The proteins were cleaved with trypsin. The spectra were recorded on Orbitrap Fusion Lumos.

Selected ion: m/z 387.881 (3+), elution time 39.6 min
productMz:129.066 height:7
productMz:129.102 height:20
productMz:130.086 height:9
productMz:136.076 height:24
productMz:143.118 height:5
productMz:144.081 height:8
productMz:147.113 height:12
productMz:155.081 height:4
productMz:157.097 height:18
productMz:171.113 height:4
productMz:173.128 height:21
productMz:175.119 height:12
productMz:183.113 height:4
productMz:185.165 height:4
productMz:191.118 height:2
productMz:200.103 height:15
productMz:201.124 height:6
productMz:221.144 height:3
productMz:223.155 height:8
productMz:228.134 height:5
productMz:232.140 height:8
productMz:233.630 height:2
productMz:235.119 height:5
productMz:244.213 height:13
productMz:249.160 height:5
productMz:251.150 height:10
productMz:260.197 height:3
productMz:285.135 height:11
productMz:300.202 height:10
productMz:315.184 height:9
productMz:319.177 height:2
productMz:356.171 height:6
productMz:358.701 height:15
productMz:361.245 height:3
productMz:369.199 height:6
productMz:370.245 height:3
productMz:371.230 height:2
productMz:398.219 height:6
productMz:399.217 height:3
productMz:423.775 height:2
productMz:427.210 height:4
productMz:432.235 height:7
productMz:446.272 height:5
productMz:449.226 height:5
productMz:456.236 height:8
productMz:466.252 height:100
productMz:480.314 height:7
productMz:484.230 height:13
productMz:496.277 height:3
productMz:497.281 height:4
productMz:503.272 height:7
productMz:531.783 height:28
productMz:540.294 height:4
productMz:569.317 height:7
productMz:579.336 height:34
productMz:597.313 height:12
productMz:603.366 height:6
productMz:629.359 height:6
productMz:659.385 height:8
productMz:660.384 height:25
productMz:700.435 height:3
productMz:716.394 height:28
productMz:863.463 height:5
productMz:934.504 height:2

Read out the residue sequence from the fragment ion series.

Precursor record: m/z 387.881 | charge 3+ | neutral mass 1160.621 Da.

y series, reading in from the C-terminus, initial value water plus a proton (19.018):
y1 175.119: +156.101 = R
y2 232.140: +57.021 = G
y3 369.199: +137.059 = H
y4 466.252: +97.053 = P
y5 579.336: +113.084 = L/I
y6 716.394: +137.058 = H
y7 863.463: +147.069 = F
y8 934.504: +71.041 = A
Taking the last y ion from MH+ leaves 227.12 = possibly A + R, or L/I + N, or Q + V (order not shown)

b series, read from the N-terminus, starting from a proton (1.007):
b ion 157.097: +156.090 = possibly R, or G + V (order not shown)
b ion 228.134: +71.037 = A

Together the steps give {156.090}AAFHLPHGR, with each open stretch written as its mass. Mass does not tell L from I, so L stands for either.

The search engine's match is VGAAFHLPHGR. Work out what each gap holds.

VG weighs 156.090, for the gap of 156.090.
Total: 1160.620 Da calculated, 1160.621 Da from the precursor.

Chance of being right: 0.99
Ion assignments: 175.119 = y1 | 232.140 = y2 | 369.199 = y3 | 466.252 = y4 | 233.630 = y4++ | 579.336 = y5 | 716.394 = y6 | 358.701 = y6++ | 863.463 = y7 | 432.235 = y7++ | 934.504 = y8 | 503.272 = y9++ | 531.783 = y10++ | 157.097 = b2 | 228.134 = b3 | 449.226 = y4-NH3 | 129.102 = a2 | 129.066 = int. GA | 200.103 = int. GAA | 223.155 = int. HL-CO | 235.119 = int. PH | 251.150 = int. HL | 285.135 = int. FH | 356.171 = int. AFH | 398.219 = int. FHL | 427.210 = int. AAFH